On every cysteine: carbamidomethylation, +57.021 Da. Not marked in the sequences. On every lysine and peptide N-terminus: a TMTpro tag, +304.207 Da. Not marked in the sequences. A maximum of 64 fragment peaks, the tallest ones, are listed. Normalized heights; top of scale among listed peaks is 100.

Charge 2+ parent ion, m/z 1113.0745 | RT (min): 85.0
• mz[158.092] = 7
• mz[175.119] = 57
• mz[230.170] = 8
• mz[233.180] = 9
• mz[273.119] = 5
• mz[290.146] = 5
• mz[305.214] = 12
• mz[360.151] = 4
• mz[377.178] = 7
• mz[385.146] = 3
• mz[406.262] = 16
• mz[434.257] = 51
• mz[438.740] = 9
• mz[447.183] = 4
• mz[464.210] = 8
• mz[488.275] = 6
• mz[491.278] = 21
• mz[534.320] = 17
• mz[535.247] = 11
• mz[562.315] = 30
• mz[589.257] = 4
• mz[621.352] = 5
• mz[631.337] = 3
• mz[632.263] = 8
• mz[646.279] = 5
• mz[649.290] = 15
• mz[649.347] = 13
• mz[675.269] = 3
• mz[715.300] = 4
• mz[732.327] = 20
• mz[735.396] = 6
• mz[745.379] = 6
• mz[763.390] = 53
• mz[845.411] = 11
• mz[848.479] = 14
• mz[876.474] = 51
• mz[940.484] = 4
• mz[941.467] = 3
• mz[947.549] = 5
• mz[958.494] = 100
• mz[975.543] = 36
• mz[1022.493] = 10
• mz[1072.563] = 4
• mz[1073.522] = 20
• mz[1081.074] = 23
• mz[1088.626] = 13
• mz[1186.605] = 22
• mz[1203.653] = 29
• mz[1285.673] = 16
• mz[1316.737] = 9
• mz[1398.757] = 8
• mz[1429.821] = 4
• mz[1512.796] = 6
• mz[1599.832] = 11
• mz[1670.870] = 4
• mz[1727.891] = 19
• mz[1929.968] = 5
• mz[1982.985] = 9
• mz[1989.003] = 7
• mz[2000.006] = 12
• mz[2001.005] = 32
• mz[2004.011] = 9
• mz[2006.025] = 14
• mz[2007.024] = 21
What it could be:
  EGASNLVIDLIM[Oxidation]NASSDR, probability 99%
Calculated mass: 2224.1330 Da | Mass error: +0.6 ppm | Share of listed intensity explained: 82% | Backbone bonds with an ion: 17 of 17 | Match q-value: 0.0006 | Neutral mass: 2224.134 Da | Residues the ladder does not order: none
Fragment ions: y1 at 175.119 | y2 at 290.146 | y3 at 377.178 | y4 at 464.210 | y5 at 535.247 | y6 at 649.290 | y9 at 1022.493 | b1 at 434.257 | b2 at 491.278 | b3 at 562.315 | b4 at 649.347 | b5 at 763.390 | b6 at 876.474 | b7 at 975.543 | b8 at 1088.626 | b9 at 1203.653 | b10 at 1316.737 | b11 at 1429.821 | y1-NH3 at 158.092 | y2-NH3 at 273.119 | y3-NH3 at 360.151 | y4-NH3 at 447.183 | y6-NH3 at 632.263 | y7-CH4SO at 732.327 | y8-CH4SO at 845.411 | y9-CH4SO at 958.494 | y10-CH4SO at 1073.522 | y11-CH4SO at 1186.605 | y12-CH4SO at 1285.673 | y13-CH4SO at 1398.757 | y14-CH4SO at 1512.796 | y15-CH4SO at 1599.832 | y16-CH4SO at 1670.870 | y17-CH4SO at 1727.891 | b4-H2O at 631.337 | b5-H2O at 745.379 | a1 at 406.262 | a3 at 534.320 | a4 at 621.352 | a5 at 735.396 | a6 at 848.479 | a7 at 947.549 | parent-CH4SO^2 at 1081.074 | cleaved tag at 305.214

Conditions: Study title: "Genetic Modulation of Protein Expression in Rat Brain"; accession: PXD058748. The sample is from Rattus norvegicus. Sample conditions: material: whole brain. The sample was digested using trypsin. Mass spectrometer: Orbitrap Fusion. Fragmentation method: HCD.